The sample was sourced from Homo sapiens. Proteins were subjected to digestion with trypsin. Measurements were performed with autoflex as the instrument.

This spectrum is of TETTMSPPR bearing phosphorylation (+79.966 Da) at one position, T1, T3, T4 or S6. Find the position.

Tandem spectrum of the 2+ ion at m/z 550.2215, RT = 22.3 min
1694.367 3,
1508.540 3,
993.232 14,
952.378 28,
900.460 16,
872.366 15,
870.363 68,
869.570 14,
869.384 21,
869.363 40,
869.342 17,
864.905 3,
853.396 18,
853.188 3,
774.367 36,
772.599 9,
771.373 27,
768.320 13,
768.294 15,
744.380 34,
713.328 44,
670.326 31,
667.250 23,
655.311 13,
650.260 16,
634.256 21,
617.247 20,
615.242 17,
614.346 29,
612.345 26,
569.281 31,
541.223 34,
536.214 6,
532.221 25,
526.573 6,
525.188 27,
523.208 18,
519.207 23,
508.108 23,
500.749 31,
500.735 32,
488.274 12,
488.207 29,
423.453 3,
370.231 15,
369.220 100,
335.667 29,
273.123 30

Site: S6. Peptide: TETTMS[Phospho]PPR. The ions y4 at 536.214 and y5 at 667.250 fit S6 and not T4. Ion evidence (y4 at 536.214, y5 at 667.250 and y6 at 768.320) fits S6, not T3. A fit to y5 at 667.250, y6 at 768.320 and y7 at 869.363 is obtained with S6 and not with T1.

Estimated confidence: near certain
Ion assignments: y3 (369.220) | y7 (869.363) | precursor-18^2 (541.223) | y5-98 (569.281) | y6-98 (670.326) | y6-98^2 (335.667) | y7-98 (771.373) | y4-17 (519.207) | y5 (667.250) | y6 (768.320) | y4 (536.214)